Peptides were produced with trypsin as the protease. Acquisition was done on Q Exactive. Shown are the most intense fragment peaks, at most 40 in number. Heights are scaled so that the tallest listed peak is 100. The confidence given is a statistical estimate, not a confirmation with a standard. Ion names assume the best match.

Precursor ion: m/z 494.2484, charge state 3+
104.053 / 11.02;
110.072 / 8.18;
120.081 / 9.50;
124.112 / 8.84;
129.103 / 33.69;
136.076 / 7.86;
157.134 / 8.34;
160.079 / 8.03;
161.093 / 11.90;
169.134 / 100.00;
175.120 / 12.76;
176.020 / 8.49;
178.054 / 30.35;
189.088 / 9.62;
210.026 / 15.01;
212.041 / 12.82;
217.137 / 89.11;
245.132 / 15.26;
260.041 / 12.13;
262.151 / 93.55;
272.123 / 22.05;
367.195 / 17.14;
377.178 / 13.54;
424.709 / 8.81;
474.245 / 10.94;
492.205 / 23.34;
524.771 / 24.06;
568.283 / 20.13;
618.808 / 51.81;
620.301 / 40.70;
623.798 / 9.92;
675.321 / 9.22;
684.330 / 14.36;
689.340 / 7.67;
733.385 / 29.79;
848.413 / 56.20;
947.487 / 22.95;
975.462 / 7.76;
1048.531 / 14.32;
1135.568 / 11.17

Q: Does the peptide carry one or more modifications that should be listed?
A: No, there is none to report.

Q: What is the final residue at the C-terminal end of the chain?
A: Arginine [R].

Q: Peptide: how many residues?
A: Its length is 13 residues.

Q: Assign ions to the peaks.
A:
  104.053 imm. M
  161.093 internal TS-CO
  175.120 y(1)
  189.088 internal TS
  217.137 a(2)
  245.132 b(2)
  262.151 y(2)
  367.195 y(6)²⁺
  377.178 y(3)
  424.709 y(7)²⁺
  474.245 y(8)²⁺
  492.205 y(4)
  524.771 y(9)²⁺
  568.283 y(10)²⁺
  618.808 y(11)²⁺
  620.301 y(5)
  675.321 y(12)-H2O²⁺
  684.330 y(12)²⁺
  733.385 y(6)
  848.413 y(7)
  947.487 y(8)
  1048.531 y(9)
  1135.568 y(10)

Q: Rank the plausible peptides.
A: IMTSTVDIKDDSR [firm]

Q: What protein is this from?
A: Alba DNA/RNA-binding protein (IRP5, Q9LP53), residues 79 to 91.

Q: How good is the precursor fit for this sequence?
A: From the calculated m/z, 494.2486, an error of -0.4 ppm follows.

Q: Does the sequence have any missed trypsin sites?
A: It contains 1, located after K9.